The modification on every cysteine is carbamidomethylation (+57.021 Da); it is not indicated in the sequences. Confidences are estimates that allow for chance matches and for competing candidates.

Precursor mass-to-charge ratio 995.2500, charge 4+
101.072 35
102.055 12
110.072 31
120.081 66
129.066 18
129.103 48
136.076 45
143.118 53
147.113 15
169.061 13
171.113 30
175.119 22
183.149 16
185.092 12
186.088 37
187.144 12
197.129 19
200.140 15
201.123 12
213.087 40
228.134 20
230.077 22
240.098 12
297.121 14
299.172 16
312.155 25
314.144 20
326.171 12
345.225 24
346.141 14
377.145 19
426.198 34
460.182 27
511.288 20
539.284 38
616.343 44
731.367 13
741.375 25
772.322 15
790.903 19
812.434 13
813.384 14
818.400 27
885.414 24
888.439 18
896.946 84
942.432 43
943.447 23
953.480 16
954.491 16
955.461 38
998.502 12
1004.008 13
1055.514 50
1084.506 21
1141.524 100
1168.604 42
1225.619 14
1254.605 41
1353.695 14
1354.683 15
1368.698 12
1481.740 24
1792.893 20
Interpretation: GILDYNHEILGQQINDFTLPDVNLIGEHSDAAELGR selected as M+1 - 85% / other - 15%
Mods: none | Formula: C174H270N48O59 | Calculated monoisotopic mass: 3975.9603 Da | Share of listed intensity explained: 78% | Species: Homo sapiens | Measured neutral mass: 3976.971 Da (M+1 peak) | Residues the ladder does not order: G1-I2, L3-H7, I14-F17, P20-D21, V22-L24, A31-E33, L34-G35
Peak labels:
175.12	y1
345.23	y3
616.34	y6
731.37	y7
818.40	y8
955.46	y9
1084.51	y10
1141.52	y11
1254.61	y12
790.90	y15²⁺
1792.89	y17
896.95	y17²⁺
953.48	y18²⁺
1004.01	y19²⁺
171.11	b2
813.38	b7
942.43	b8
1055.51	b9
1168.60	b10
1225.62	b11
1353.70	b12
1481.74	b13
741.38	b13²⁺
888.44	y17-NH3²⁺
143.12	a2
185.09	internal PD-CO
186.09	internal GQ
200.14	internal IN-CO
213.09	internal PD
228.13	internal IN
230.08	internal ND
299.17	internal LGQ
312.16	internal PDV
314.14	internal GQQ
326.17	internal LPD
377.15	internal NDF
426.20	internal PDVN
539.28	internal PDVNL
101.07	immonium Q
102.06	immonium E
110.07	immonium H
120.08	immonium F
136.08	immonium Y

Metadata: Biological source: Homo sapiens. Recorded for this sample: strain: ZR-75-1; material: cultured breast cancer cells; health: breast carcinoma cell line; method: label-free LC-MS/MS, Q Exactive. The protease used was trypsin. For these spectra the fragmentation method was HCD.